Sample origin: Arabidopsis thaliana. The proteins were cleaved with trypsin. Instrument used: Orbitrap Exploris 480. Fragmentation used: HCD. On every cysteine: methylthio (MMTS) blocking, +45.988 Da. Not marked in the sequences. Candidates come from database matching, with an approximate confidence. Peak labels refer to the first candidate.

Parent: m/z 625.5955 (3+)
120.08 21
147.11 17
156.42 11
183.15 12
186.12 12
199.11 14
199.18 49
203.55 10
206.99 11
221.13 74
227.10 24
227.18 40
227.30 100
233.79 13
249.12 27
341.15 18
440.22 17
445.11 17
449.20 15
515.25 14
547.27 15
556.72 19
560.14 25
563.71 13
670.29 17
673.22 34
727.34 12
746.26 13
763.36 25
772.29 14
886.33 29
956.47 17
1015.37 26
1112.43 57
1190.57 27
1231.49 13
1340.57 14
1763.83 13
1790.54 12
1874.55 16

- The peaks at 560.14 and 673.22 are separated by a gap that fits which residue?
  Spacing 113.08 -> leucine or isoleucine (L/I), residue mass 113.08.

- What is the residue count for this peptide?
  Its length is 16 residues.

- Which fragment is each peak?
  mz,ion
147.11,y1 +K
445.11,y3 +CC
560.14,y4 +D
673.22,y5 +L
772.29,y6 +V
886.33,y7 +N
1015.37,y8 +E
1112.43,y9 +P
556.72,y9^2
670.29,y11^2 +NL
249.12,b2 +TF
449.20,b4 +AE
763.36,b7 +SNL
221.13,a2
199.11,int. PE-CO
227.10,int. PE
341.15,int. PEN
440.22,int. PENV
120.08,imm. F

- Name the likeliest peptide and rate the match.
  TFAESNLPENVLDCCK
Match confidence: 99%